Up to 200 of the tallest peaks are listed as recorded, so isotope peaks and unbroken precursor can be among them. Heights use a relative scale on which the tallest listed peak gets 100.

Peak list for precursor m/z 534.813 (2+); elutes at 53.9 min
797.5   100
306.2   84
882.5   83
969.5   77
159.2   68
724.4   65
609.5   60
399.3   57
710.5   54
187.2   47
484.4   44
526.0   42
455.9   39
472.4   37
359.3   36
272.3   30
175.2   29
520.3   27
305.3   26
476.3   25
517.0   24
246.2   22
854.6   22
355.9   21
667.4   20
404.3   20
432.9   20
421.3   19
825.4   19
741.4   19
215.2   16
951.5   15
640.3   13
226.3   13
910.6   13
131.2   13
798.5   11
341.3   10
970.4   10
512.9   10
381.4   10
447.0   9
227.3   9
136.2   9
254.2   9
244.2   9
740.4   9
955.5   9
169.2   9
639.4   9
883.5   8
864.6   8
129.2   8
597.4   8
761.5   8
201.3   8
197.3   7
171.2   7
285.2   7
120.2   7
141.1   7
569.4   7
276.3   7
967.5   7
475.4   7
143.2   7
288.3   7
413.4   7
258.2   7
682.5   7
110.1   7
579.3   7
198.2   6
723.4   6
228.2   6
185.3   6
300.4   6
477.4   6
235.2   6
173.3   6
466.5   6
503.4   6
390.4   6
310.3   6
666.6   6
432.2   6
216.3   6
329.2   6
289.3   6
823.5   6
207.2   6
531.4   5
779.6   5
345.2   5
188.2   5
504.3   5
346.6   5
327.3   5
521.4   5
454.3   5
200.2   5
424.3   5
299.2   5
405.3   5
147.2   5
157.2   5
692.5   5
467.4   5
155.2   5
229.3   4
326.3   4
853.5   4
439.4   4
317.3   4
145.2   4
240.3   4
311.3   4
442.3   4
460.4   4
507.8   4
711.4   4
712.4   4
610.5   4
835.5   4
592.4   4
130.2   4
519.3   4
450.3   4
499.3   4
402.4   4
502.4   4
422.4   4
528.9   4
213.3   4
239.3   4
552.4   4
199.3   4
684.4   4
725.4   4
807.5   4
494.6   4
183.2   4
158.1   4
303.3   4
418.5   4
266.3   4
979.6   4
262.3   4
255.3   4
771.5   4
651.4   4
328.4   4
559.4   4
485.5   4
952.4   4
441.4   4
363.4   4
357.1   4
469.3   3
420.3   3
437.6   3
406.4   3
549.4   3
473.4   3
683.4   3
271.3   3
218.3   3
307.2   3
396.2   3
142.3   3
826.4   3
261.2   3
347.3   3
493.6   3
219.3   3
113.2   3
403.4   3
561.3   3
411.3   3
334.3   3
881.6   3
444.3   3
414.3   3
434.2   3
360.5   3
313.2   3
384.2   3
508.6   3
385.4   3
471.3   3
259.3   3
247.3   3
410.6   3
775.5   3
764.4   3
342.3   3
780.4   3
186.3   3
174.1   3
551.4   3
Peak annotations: immonium H (110.1), a_2 (131.2), b_2-H2O (141.1), b_2 (159.2), y_1 (175.2), a_3 (244.2), y_2 (246.2), b_3-H2O (254.2), b_3 (272.3), y_5^2 (305.3), b_4-H2O or y_3-H2O (341.3), y_6^2 or b_7^2 (355.9), y_3 (359.3), y_3 M+1 (360.5), y_7^2 (399.3), b_5-H2O (442.3), y_8^2 (455.9), b_5 (460.4), y_4 (472.4), y_4 M+1 (473.4), y_9^2 (484.4), prec-H2O^2 (526.0), b_6-H2O (579.3), b_6 (597.4), y_5 (609.5), y_5 M+1 (610.5), y_6 (710.5), y_6 M+1 (711.4), y_7-H2O (779.6), y_7 (797.5), y_7 M+1 (798.5), b_8 (823.5), y_8 (910.6)
Putative IDs: {"TGLSTHLLAR": "very high"}
Matched intensity: 37%
Bonds covered: 9 of 9
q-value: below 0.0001

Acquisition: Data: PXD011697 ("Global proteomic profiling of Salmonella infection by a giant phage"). The material is from Salmonella phage SPN3US. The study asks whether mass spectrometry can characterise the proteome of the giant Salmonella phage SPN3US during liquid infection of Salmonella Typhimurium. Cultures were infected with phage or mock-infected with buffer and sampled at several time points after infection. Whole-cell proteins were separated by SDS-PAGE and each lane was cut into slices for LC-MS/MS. Sample details: material: cells; medium: M9CA medium with glucose. The protein sample was treated with trypsin for digestion. Which instrument? Orbitrap Fusion Lumos. Fragment m/z values are accurate only to about 0.5.